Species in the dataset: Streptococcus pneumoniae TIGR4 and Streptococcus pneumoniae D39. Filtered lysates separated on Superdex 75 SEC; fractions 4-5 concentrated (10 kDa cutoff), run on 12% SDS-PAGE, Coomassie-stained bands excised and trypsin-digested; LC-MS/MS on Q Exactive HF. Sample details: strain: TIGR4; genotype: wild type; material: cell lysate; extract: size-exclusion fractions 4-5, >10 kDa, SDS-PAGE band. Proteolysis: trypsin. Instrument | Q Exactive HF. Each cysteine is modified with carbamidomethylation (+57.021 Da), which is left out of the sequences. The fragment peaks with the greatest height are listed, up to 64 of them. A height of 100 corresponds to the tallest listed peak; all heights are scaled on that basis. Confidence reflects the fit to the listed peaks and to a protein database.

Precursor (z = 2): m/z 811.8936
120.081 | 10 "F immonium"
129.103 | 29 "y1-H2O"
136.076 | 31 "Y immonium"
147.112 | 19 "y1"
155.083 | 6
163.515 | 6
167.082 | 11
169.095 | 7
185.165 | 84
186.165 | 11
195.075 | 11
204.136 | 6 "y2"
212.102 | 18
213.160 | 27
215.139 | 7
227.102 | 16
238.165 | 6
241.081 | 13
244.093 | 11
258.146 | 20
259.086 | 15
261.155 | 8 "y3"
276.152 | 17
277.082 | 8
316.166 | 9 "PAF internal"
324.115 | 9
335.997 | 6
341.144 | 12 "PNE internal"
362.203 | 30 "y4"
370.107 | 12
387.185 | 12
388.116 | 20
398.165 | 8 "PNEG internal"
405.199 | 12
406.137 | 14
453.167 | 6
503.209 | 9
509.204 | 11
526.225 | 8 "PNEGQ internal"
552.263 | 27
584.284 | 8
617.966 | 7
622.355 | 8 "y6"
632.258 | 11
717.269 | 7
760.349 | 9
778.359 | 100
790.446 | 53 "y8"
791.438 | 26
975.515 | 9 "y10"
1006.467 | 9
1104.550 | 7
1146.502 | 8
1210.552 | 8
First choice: SGYPNEGQPAFITGGK (almost certain)
Chemical formula: C72H107N19O24 | Theoretical neutral mass: 1621.7736 Da | Precursor mass error: -0.6 ppm | Intensity explained: 27% | Bonds covered: 7 of 15 | Taxon: Streptococcus pneumoniae | Stretches of unproven order: S1-E6, G7-Q8, P9-A10, F11-I12